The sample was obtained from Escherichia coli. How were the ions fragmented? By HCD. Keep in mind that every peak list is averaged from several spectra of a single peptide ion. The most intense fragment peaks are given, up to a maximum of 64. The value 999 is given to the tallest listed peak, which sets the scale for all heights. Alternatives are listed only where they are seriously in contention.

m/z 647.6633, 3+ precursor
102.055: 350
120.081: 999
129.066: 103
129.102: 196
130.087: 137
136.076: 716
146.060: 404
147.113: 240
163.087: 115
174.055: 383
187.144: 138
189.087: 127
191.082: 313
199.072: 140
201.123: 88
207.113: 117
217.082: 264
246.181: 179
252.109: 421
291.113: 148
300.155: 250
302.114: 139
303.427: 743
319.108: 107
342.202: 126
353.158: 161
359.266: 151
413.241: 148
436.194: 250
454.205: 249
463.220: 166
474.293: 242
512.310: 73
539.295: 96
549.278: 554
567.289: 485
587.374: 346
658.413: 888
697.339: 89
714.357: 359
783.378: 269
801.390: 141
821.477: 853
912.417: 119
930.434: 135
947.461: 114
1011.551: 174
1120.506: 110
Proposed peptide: NHTTIFSEW[+3.9949]YALDLVK, 99%
Intensity explained: 77%; Species: Escherichia coli; Residues the ladder does not order: N1-H2
Peak identities: immonium E at 102.055; immonium F at 120.081; y1-H2O at 129.102; y1-NH3 at 130.087; immonium Y at 136.076; y1 at 147.113; int. SE-CO at 189.087; int. SE-H2O at 199.072; int. SE at 217.082; y2 at 246.181; b2 at 252.109; int. ALD at 300.155; int. LDL at 342.202; b3 at 353.158; y3 at 359.266; int. ALDL at 413.241; b4-H2O at 436.194; b4 at 454.205; int. YALD at 463.220; y4 at 474.293; a5 at 539.295; b5-H2O at 549.278; b5 at 567.289; y5 at 587.374; y6 at 658.413; b6 at 714.357; b7-H2O at 783.378; b7 at 801.390; y7 at 821.477; b8-H2O at 912.417; b8 at 930.434; y8 at 1011.551; b9 at 1120.506